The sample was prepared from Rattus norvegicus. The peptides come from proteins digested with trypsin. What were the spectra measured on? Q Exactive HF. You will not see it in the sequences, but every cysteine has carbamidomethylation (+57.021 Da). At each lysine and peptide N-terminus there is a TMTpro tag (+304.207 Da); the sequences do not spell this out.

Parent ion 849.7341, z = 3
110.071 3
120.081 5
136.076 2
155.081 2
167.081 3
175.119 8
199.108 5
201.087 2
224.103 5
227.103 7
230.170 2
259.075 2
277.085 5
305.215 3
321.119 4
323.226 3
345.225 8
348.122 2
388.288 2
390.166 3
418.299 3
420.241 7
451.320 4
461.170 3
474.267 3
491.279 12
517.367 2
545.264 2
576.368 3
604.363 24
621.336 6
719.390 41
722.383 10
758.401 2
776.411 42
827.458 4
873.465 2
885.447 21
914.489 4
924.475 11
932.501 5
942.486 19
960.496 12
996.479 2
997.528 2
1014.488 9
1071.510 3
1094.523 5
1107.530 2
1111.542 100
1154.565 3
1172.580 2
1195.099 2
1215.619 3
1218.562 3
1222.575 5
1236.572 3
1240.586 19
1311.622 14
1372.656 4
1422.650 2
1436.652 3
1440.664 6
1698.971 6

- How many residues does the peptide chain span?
  It has 20 residues.

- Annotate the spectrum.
  175.119 is y1 +R, 345.225 is y3 +GL, 474.267 is y4 +E, 621.336 is y5 +F, 722.383 is y6 +T, 885.447 is y7 +Y, 1014.488 is y8 +E, 1111.542 is y9 +P, 1240.586 is y10 +E, 1311.622 is y11 +A, 1440.664 is y12 +E, 420.241 is b1 +D, 491.279 is b2 +A, 604.363 is b3 +L, 719.390 is b4 +D, 776.411 is b5 +G, 873.465 is b6 +P, 960.496 is b7 +S, 1107.530 is b8 +M(ox), 1236.572 is b9 +E, 1436.652 is b11 +AE, 996.479 is y8-H2O, 1094.523 is y9-NH3, 1222.575 is y10-H2O, 1422.650 is y12-H2O, 758.401 is b5-H2O, 942.486 is b7-H2O, 1172.580 is b9-CH4SO, 1218.562 is b9-H2O, 1372.656 is b11-CH4SO, 576.368 is a3, 932.501 is a7, 155.081 is internal GP, 199.108 is internal EP-CO, 201.087 is internal EA, 227.103 is internal EP, 259.075 is internal M(ox)E-H2O, 277.085 is internal M(ox)E, 348.122 is internal M(ox)EA, 390.166 is internal PEY, 461.170 is internal PSM(ox)E, 120.081 is imm. F, 136.076 is imm. Y, 305.215 is tag ion

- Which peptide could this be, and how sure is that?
  DALDGPSM(ox)EAEPEYTFEGLR
Est. probability: 99%

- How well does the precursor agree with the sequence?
  Theory gives m/z 849.7342; the error is then -0.1 ppm.

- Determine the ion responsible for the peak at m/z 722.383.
  m/z 722.383 is identified as y6, representing the last 6 residues (TFEGLR), charge 1+.